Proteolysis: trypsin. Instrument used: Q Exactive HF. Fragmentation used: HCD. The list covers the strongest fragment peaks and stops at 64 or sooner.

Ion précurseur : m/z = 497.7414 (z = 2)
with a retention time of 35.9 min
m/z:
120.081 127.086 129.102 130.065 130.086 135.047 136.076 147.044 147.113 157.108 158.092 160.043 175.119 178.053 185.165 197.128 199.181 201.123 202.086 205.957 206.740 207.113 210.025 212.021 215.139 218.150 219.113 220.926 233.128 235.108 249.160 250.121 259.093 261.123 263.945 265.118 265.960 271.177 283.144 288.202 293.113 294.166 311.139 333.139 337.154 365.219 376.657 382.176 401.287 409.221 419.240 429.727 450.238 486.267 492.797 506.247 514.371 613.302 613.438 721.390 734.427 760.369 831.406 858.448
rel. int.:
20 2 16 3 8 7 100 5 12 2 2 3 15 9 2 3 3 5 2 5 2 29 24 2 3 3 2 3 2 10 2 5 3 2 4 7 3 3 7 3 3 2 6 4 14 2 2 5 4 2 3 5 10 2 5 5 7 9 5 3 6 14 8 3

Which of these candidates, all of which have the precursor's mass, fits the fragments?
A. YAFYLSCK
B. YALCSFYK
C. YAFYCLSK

The answer is YAFYLSCK, option A.

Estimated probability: 99%
Ion assignments:
m/z 120.081: imm(F)
m/z 129.102: y1-H2O
m/z 130.086: y1-NH3
m/z 136.076: imm(Y)
m/z 147.113: y1
m/z 201.123: internal LS
m/z 207.113: a2
m/z 219.113: internal AF
m/z 235.108: b2
m/z 250.121: y2
m/z 283.144: internal FY-CO
m/z 311.139: internal FY
m/z 337.154: y3
m/z 382.176: b3
m/z 450.238: y4
m/z 613.302: y5
m/z 760.369: y6
m/z 831.406: y7